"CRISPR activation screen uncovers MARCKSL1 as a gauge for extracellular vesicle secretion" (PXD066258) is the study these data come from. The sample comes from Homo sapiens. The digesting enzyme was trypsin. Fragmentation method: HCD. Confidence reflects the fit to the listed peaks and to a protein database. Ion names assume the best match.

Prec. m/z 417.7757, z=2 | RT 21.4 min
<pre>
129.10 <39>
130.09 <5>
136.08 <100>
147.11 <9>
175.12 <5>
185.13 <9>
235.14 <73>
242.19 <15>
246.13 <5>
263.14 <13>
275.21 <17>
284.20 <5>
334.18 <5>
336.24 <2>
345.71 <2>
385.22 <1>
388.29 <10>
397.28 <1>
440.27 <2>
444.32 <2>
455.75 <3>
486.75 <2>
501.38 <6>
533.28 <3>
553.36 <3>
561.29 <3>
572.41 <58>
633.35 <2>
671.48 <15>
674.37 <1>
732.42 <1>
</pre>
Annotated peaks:
147.11 → y(1) +K
275.21 → y(2) +K
388.29 → y(3) +L
501.38 → y(4) +L
572.41 → y(5) +A
671.48 → y(6) +V
336.24 → y(6)(2+)
263.14 → b(2) +YV
334.18 → b(3) +A
129.10 → y(1)-18
130.09 → y(1)-17
235.14 → a(2)
185.13 → internal AL
242.19 → internal LK
284.20 → internal VAL
397.28 → internal VALL
136.08 → immonium Y
Call: YVALLKK
Assignment confidence: confident, 99%
Alternative assignments: none found
Molecular formula: C41H71N9O9
Calculated monoisotopic mass: 833.5375 Da
Mass error: -0.8 ppm
Share of listed intensity explained: 92%
Bonds covered: 6 of 6
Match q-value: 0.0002
Source protein: Bifunctional glutamate/proline--tRNA ligase (EPRS1, P07814)
Precursor neutral mass: 833.537 Da
Order not fixed by the main ion series: none